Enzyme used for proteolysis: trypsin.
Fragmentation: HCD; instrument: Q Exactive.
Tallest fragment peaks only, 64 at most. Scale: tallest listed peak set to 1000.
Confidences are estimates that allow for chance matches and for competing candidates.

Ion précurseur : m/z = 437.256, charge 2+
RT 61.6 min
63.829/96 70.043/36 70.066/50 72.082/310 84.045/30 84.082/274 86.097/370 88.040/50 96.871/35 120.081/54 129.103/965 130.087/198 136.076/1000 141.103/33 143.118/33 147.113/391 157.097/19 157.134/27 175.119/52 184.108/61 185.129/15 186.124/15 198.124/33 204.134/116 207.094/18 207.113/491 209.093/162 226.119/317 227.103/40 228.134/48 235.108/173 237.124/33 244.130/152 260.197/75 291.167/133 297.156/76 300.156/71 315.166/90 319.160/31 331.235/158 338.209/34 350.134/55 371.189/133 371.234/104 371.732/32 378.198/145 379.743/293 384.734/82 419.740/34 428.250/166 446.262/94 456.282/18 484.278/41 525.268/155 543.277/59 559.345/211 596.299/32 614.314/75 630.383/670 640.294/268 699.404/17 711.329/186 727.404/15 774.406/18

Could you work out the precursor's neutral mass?
Taking the proton mass 1.00728 off the m/z and then multiplying by 2 gives 872.497 Da.

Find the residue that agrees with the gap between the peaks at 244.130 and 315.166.
Observed difference: 71.036. Matching residue: alanine (A). Residue mass: 71.037.

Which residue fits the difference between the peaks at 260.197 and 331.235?
Delta = 71.038; match: alanine (A) (residue mass 71.037).

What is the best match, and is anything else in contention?
* DKALDAIK - 99%

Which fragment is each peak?
mz,ion
147.113,y1
260.197,y2
331.235,y3
446.262,y4
559.345,y5
630.383,y6
379.743,y7^2+
244.130,b2
315.166,b3
428.250,b4
543.277,b5
614.314,b6
727.404,b7
129.103,y1-H2O
130.087,y1-NH3
226.119,b2-H2O
227.103,b2-NH3
297.156,b3-H2O
525.268,b5-H2O
596.299,b6-H2O
88.040,a1
699.404,a7
157.134,AL-CO internal
185.129,AL internal
300.156,ALD internal
84.082,imm K-NH3
86.097,imm L/I

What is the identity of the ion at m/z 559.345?
That peak, m/z 559.345, is y5: the last 5 residues (LDAIK), charge 1+.